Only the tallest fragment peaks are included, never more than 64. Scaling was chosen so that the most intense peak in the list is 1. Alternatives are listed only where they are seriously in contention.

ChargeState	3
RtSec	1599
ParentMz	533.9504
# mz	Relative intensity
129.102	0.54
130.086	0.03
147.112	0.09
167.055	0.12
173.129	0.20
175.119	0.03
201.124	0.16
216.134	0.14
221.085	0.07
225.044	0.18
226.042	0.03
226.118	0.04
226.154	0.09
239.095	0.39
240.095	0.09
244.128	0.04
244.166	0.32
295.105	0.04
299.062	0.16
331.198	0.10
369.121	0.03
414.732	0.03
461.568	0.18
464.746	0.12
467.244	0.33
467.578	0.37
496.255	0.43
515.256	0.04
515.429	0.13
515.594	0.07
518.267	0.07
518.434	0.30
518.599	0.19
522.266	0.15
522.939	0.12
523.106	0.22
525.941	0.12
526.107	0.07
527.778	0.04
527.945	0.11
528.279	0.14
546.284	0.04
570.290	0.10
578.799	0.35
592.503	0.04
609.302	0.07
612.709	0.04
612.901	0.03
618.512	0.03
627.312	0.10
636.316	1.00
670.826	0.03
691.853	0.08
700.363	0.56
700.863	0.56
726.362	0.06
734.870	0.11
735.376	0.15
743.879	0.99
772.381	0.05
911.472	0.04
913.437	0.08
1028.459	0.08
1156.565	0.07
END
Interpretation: LSKDLDRPESQSPK - almost certain, 99%
Modifications: none | Theoretical neutral mass: 1598.8264 Da | Precursor mass error: +1.9 ppm | Backbone bonds with an ion: 10 of 13 | Source protein: General transcription factor 3C polypeptide 2 (GTF3C2, Q8WUA4) | Position in protein: 156-169 | Taxon: Homo sapiens | Precursor neutral mass: 1598.829 Da | Order not fixed by the main ion series: L5-D6, P8-E9, S10-Q11
Interpreted peaks: y11^2 636.316, y13^2 743.879, y12^2 isotope 700.863, y12^2 700.363, y1-H2O 129.102, y13^3 496.255, y12^3 isotope 467.578, y10^2 578.799, y12^3 467.244, y2 244.166, a2 173.129, b2 201.124, y13-H2O^2 isotope 735.376, int(SK) 216.134, p-NH3^3 528.279, y8^2 464.746, p-H2O^3 527.945, y13-H2O^2 734.870, y11-H2O^2 627.312, y10-NH3^2 570.290, y3 331.198, y1 147.112, y2-H2O 226.154, y12-NH3^2 691.853, y7 772.381, y5 546.284, b9^2 527.778, int(KD) 244.128, b7^2 414.732, y1-NH3 130.086

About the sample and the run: The sample derives from Homo sapiens. Cleaved with trypsin. Fragmentation | HCD.